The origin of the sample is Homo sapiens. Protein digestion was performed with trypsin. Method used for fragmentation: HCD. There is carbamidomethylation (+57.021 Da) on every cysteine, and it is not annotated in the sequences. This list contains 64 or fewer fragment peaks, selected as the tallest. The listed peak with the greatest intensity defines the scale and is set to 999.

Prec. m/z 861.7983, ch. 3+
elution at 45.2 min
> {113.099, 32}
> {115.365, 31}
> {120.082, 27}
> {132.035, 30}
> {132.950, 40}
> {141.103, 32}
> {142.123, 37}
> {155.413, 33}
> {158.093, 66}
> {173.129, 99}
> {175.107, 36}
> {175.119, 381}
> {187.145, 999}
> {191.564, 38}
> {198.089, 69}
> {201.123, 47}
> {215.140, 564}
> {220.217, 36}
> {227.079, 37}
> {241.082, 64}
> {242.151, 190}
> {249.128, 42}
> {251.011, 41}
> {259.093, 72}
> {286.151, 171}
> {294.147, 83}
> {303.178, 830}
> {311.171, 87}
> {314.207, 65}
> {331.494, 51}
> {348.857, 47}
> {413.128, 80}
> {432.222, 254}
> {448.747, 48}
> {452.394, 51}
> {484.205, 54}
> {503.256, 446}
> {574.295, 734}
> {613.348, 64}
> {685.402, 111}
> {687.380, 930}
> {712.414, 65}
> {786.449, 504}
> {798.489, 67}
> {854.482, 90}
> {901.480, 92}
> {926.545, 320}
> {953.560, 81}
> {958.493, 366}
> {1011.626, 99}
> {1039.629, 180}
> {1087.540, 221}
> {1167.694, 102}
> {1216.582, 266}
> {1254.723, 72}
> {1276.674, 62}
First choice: TLVSQRLQLQSIEEGDVLAAEQR
Confidence: firm, 99%
Lower-ranked matches: n/a
Modified residues: none; Elemental formula: C109H187N33O39; Monoisotopic mass: 2582.3664 Da; Mass error: +2.6 ppm; Matched intensity: 84%; Bonds covered: 19 of 22; Order not shown by the fragments: T1-L2, S4-R6
Peak identities:
187.145: a2
687.380: y6
303.178: y2
574.295: y5
215.140: b2
786.449: y7
503.256: y4
175.119: y1
958.493: y9
926.545: b8
1216.582: y11
432.222: y3
1087.540: y10
242.151: int(LQ)
1039.629: b9
286.151: y2-NH3
685.402: b6
1167.694: b10
173.129: int(SI-CO)
901.480: y8
259.093: int(EE)
1254.723: b11
798.489: b7
158.093: y1-NH3
314.207: b3
241.082: int(EE-H2O)
201.123: int(SI)